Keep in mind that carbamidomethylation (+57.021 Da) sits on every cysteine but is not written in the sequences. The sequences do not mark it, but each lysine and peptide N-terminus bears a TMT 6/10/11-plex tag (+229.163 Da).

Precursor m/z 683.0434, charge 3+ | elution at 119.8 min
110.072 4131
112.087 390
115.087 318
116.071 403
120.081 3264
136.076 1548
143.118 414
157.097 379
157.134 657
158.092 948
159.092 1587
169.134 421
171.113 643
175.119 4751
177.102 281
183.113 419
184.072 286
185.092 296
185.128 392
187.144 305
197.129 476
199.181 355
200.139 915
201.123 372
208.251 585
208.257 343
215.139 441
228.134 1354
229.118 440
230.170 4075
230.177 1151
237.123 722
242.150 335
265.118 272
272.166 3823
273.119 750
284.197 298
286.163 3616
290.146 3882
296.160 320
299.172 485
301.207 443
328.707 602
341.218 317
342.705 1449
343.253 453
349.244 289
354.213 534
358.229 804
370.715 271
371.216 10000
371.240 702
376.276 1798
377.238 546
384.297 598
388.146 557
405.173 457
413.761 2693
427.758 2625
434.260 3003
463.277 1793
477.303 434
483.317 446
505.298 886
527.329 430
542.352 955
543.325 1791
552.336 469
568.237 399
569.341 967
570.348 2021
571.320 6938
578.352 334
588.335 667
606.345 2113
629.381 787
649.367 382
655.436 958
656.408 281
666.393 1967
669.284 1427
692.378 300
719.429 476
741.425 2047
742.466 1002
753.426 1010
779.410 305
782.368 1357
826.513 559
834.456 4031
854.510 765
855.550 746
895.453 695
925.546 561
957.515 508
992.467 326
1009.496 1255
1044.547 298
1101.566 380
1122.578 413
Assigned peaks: 110.07 -> imm H; 112.09 -> imm R-NH3; 120.08 -> imm F; 136.08 -> imm Y; 143.12 -> int(LG-CO); 157.13 -> int(LA-CO); 158.09 -> y1-NH3; 171.11 -> int(LG); 175.12 -> y1; 185.13 -> int(LA); 187.14 -> int(IT-CO); 197.13 -> int(IT-H2O); 200.14 -> int(IN-CO); 215.14 -> int(IT); 228.13 -> int(IN); 230.17 -> tag ion; 237.12 -> int(TY-CO); 242.15 -> int(GLA); 265.12 -> int(TY); 273.12 -> y2-NH3; 284.20 -> int(LGL); 286.16 -> b3 2+; 290.15 -> y2; 299.17 -> int(AIN); 341.22 -> int(INL); 342.71 -> b4 2+; 349.24 -> a1; 371.22 -> b5 2+; 377.24 -> b1; 388.15 -> y3-NH3; 405.17 -> y3; 427.76 -> b6 2+; 434.26 -> b2; 463.28 -> b7 2+; 543.33 -> a3; 568.24 -> y4; 571.32 -> b3; 666.39 -> b4-H2O; 669.28 -> y5; 741.43 -> b5; 782.37 -> y6; 826.51 -> a6; 854.51 -> b6; 895.45 -> y7; 925.55 -> b7; 992.47 -> y8-NH3; 1009.50 -> y8; 1122.58 -> y9
Match: FGHLGLAINLITYDDR [firm, 99%]
Monoisotopic mass: 2046.1101 Da | Precursor error: -0.9 ppm | Intensity explained: 65% | Species: Homo sapiens | Observed mass: 2046.108 Da

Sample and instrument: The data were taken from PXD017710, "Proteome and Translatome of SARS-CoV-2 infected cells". The sample material stems from Homo sapiens. Conditions of this sample: run type: fraction series; material: cells; fraction: 7. Enzyme used for proteolysis: trypsin. Fragmentation: HCD; instrument: Q Exactive HF.